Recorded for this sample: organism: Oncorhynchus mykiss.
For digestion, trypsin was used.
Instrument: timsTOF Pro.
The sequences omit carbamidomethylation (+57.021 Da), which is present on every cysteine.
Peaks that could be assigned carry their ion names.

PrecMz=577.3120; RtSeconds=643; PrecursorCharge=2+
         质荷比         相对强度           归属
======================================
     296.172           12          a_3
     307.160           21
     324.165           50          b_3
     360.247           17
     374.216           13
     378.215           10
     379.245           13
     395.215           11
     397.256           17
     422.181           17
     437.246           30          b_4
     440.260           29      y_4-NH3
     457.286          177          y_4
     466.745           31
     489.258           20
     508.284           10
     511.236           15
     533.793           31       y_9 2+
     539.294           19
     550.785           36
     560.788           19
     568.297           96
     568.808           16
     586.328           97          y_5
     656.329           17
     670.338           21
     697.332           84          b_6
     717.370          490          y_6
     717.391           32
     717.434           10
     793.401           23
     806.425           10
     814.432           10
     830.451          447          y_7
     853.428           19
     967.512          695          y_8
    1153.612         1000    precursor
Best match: SVHIMEPGKR - 99%
Modifications: none | Theoretical neutral mass: 1152.6074 Da | Order not fixed by the main ion series: P7-R10